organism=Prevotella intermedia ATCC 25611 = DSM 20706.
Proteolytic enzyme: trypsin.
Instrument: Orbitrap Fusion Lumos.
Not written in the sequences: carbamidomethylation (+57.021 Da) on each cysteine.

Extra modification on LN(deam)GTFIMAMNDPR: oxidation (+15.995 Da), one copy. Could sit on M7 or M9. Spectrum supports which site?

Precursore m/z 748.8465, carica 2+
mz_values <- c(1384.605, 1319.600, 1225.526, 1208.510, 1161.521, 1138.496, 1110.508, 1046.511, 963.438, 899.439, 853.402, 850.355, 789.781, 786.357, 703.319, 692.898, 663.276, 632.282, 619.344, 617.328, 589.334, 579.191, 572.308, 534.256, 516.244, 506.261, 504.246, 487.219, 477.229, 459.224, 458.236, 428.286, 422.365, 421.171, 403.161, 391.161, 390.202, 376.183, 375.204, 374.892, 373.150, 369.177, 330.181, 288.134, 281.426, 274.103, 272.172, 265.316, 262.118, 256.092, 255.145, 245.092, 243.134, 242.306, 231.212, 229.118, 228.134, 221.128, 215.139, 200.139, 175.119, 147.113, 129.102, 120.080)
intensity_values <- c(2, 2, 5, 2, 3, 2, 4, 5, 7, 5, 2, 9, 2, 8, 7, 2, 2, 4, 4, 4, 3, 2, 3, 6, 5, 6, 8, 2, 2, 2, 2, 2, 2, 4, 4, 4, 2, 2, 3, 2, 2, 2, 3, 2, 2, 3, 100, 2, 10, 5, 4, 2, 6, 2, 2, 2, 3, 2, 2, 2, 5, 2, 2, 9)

The residue carrying it is M7: LN(deam)GTFIM(ox)AMNDPR. The site that agrees with y5 at 632.282 and y6 at 703.319 is M7 and not M9.

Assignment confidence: 0.95
Labelled peaks: 120.080 immonium F, 175.119 y1, 229.118 b2, 255.145 y2-NH3, 256.092 internal-N(deam)GT-H2O, 272.172 y2, 274.103 internal-N(deam)GT, 369.177 b4-H2O, 421.171 internal-N(deam)GTF, 506.261 a5, 516.244 b5-H2O, 534.256 b5, 632.282 y5, 703.319 y6, 786.357 y7-CH4SO, 850.355 y7, 899.439 y8-CH4SO, 963.438 y8, 1046.511 y9-CH4SO, 1161.521 b11-CH4SO, 1225.526 b11, 1319.600 y12-CH4SO